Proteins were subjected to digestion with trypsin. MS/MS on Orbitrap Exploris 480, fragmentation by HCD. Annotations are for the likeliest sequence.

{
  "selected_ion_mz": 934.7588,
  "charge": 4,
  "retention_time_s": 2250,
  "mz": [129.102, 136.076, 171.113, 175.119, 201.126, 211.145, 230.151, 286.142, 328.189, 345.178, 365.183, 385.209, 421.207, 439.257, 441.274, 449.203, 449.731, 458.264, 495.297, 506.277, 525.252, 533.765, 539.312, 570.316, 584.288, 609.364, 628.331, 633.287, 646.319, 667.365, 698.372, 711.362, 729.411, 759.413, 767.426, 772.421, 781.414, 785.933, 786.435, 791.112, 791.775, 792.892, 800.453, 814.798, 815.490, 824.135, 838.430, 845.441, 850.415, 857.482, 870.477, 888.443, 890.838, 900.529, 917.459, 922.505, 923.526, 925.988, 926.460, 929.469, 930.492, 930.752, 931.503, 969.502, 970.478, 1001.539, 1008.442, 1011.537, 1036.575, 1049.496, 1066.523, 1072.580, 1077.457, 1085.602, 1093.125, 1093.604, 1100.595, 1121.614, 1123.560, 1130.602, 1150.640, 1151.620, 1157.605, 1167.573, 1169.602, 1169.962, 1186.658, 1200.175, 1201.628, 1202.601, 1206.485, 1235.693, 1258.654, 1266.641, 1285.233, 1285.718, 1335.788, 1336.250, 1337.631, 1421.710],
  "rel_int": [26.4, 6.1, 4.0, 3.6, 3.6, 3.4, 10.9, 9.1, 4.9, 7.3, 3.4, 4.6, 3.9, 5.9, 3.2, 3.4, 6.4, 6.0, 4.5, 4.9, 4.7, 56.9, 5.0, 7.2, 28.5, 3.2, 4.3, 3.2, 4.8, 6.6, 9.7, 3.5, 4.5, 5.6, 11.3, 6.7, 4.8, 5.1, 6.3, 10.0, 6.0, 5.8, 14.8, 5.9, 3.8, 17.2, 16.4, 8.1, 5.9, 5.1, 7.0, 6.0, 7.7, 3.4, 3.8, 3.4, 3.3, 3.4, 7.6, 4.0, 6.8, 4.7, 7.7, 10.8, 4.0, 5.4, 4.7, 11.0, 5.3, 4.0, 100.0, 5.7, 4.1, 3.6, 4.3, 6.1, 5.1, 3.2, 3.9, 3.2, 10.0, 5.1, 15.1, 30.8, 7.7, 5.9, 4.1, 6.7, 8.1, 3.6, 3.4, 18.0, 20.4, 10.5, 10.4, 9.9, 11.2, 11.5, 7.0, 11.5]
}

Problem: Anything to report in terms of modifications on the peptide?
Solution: Negative.

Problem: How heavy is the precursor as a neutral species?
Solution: First m/z − 1.00728, then × 4: 3735.006 Da.

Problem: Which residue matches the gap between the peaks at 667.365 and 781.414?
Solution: The distance between the peaks is 114.049, which fits the residue mass of asparagine (N), 114.043.

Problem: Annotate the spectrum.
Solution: 1066.523 [y11]; 533.765 [y11^2]; 1167.573 [y12]; 584.288 [y12^2]; 1235.693 [b23^2]; 824.135 [b23^3]; 838.430 [y9]; 800.453 [b22^3]; 767.426 [b21^3]; 230.151 [b2]; 1266.641 [y13]; 1285.233 [b24^2]; 1150.640 [b21^2]; 1201.628 [b11]; 931.503 [b17^2]; 890.838 [b25^3]; 345.178 [b3]; 930.492 [prec-NH3^4]; 1200.175 [b22^2]; 667.365 [y7]; 786.435 [b15^2 iso1]; 136.076 [immonium Y]; 1093.604 [y32^3]; 458.264 [b4]; 888.443 [b8]; 439.257 [int(PLID)]; 1072.580 [b10]; 759.413 [b7]; 1001.539 [b9]; 1036.575 [b19^2]; 785.933 [b15^2]; 539.312 [y5]; 328.189 [int(IDV)]; 646.319 [b6]; 781.414 [y8]; 525.252 [y11-NH3^2]; 385.209 [int(DVAV)]; 1093.125 [b20^2]; 1049.496 [y11-NH3]; 201.126 [int(VT)]; 175.119 [y1]; 211.145 [int(PL)]; 922.505 [b17-H2O^2]; 441.274 [int(LIDV)]; 609.364 [int(PLIDVA)]

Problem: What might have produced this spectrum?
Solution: TKDIGMLELAEKAGIKYPLIDVAVTPMGNGAGHAVR
Confidence: firm, 99%
Likely interfering peptide: GLDYYTGMVFEVYGKK/2 at m/z 935.46, with 171.113 [b2]; 286.142 [b3]; 449.203 [b4]; 495.297 [y4]; 870.477 [y7]; 1157.605 [y10]; 1258.654 [y11]